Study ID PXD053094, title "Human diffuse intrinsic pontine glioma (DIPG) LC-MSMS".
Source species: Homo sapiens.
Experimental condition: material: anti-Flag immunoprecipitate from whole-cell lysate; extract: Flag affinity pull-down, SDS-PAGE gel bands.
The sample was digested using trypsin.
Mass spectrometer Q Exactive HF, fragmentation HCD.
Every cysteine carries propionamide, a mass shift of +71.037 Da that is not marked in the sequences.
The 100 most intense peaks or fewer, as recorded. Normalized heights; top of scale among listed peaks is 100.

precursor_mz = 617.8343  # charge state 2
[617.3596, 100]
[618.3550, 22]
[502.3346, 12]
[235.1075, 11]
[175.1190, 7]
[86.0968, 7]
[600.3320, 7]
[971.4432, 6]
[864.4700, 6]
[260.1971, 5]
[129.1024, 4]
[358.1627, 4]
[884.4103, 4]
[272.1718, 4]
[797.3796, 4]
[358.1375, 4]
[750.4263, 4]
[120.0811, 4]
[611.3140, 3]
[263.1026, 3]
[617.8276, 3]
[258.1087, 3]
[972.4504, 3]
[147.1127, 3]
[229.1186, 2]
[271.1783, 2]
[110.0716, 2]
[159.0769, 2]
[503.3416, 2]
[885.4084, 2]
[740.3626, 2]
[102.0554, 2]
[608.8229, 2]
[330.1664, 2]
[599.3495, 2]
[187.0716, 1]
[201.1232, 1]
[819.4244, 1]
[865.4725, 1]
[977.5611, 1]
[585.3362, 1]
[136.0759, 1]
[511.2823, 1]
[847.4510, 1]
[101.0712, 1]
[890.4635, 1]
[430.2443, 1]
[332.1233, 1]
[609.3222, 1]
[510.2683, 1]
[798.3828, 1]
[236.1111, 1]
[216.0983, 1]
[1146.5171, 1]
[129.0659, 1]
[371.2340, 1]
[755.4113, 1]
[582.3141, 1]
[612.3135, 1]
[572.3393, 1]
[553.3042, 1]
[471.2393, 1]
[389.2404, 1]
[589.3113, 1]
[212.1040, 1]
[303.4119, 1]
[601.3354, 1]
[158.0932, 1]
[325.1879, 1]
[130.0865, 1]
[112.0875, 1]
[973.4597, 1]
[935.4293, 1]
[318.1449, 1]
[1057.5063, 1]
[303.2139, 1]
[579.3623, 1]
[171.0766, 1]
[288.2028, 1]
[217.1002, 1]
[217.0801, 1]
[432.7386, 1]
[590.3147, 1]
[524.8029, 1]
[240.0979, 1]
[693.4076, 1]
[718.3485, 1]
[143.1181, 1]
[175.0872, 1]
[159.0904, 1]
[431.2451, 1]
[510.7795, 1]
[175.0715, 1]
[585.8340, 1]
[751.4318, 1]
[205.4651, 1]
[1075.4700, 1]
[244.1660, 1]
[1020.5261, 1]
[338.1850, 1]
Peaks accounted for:
m/z 86.0968: imm(L/I)
m/z 102.0554: a1
m/z 112.0875: imm(R-NH3)
m/z 136.0759: imm(Y)
m/z 158.0932: y1-NH3
m/z 159.0769: a2
m/z 175.1190: y1
m/z 187.0716: b2
m/z 240.0979: b3-H2O
m/z 258.1087: b3
m/z 303.2139: y2
m/z 432.7386: y7++
m/z 524.8029: y9++
m/z 553.3042: y10++
m/z 579.3623: y4
m/z 608.8229: prec-H2O++
m/z 609.3222: prec-H2O++ isotope
m/z 617.8276: prec++
m/z 693.4076: y5
m/z 750.4263: y6
m/z 751.4318: y6 isotope
m/z 847.4510: y7-NH3
m/z 864.4700: y7
m/z 865.4725: y7 isotope
m/z 977.5611: y8
First choice: EGALNGNYLKR
Conf.: firm
Formula: C53H87N17O17 | Mass error: +6.0 ppm | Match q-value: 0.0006